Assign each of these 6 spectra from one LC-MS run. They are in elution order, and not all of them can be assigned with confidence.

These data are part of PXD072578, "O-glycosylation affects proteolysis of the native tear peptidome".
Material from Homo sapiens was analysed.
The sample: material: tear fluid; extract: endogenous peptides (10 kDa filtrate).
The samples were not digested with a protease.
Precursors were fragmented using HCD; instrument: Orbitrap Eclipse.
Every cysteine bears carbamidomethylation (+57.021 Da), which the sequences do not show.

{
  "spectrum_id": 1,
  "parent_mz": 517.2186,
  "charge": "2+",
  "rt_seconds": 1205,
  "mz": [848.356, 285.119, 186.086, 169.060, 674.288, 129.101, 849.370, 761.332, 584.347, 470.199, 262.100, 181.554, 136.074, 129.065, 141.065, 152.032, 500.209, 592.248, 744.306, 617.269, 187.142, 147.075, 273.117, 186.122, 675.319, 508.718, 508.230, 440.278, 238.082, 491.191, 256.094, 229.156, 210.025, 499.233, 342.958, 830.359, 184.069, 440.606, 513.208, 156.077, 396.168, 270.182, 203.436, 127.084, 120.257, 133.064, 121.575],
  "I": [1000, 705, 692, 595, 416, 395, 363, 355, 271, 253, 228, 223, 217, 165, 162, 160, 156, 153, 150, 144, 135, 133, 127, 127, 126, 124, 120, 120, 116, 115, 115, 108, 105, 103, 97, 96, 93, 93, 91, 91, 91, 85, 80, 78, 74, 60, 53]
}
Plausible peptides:
1) GQSSGFGQHE 99%
Intensity explained: 48%
Bond coverage: 6 of 9
Order taken from the database: G1-Q2, G7-Q8, H9-E10
Interpreted peaks: y(8) at 848.356; y(2) at 285.119; b(2) at 186.086; b(2)-NH3 at 169.060; y(6) at 674.288; y(7) at 761.332; y(4) at 470.199; y(7)-NH3 at 744.306; y(5) at 617.269; b(3) at 273.117; b(3)-NH3 at 256.094

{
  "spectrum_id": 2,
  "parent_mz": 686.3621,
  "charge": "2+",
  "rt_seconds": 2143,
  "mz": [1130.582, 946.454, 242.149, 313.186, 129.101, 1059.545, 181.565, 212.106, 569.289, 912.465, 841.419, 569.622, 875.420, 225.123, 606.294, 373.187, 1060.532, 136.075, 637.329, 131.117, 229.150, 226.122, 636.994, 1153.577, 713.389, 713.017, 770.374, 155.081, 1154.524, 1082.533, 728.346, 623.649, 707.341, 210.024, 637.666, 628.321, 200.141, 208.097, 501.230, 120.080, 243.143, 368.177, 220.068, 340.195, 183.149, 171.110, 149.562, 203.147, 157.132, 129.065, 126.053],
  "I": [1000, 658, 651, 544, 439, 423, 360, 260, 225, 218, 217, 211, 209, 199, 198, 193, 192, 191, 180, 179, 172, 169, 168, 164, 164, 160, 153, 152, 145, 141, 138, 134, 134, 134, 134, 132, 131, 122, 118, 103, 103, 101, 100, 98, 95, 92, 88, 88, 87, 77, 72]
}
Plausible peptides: unknown

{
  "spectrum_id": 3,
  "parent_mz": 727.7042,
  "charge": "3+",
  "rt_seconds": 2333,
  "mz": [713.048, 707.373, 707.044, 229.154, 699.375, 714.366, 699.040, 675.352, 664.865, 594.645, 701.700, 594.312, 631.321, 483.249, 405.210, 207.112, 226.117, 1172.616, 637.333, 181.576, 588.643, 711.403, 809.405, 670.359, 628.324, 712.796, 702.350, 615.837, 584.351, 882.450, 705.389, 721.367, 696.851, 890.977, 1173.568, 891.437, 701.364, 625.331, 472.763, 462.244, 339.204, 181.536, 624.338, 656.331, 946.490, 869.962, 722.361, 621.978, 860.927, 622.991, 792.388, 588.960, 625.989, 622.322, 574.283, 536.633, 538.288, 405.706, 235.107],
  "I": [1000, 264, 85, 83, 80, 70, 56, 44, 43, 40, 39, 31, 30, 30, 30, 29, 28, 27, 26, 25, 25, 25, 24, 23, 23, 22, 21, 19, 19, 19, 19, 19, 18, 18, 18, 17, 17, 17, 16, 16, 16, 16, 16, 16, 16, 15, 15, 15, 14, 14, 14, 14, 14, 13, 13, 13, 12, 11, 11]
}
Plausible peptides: unidentified

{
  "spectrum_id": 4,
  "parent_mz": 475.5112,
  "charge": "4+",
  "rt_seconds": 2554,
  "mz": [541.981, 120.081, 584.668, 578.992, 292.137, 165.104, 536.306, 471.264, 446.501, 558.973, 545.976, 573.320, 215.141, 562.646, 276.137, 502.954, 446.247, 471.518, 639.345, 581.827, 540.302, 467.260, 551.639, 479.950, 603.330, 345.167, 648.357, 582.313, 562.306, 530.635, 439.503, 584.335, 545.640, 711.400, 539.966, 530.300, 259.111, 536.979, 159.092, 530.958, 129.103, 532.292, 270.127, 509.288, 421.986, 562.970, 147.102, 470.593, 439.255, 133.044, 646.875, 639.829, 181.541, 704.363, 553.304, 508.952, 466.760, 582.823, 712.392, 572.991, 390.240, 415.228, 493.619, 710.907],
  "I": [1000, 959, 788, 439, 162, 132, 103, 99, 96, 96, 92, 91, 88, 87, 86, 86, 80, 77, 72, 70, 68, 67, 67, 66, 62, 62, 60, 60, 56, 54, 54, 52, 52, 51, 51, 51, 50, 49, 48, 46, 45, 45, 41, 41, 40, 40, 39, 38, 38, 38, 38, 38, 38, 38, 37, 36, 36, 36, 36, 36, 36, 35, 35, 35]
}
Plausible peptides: unidentified

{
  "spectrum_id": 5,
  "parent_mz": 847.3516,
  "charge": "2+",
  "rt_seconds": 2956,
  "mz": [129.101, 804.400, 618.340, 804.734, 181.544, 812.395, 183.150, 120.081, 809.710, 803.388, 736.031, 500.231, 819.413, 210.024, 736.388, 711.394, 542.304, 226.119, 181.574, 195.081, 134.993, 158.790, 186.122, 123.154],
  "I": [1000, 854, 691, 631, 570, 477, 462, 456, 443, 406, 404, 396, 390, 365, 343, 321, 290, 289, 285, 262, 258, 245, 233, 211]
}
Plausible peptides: no confident match

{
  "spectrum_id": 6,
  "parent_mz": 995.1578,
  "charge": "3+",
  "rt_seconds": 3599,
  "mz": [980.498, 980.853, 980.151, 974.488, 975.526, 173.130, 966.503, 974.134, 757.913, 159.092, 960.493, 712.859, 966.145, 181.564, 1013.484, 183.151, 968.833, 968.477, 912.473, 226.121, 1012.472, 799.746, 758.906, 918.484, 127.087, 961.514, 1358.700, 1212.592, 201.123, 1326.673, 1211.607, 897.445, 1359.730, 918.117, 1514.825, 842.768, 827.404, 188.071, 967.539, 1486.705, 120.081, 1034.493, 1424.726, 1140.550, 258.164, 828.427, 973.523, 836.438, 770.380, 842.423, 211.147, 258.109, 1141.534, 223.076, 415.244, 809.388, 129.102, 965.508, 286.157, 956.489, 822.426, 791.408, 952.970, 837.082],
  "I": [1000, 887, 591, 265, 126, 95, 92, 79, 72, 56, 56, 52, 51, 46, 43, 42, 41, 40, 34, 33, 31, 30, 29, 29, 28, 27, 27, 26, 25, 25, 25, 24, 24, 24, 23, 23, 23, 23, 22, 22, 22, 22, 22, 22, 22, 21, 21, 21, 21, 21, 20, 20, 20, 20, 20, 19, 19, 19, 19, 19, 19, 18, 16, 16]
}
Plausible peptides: unknown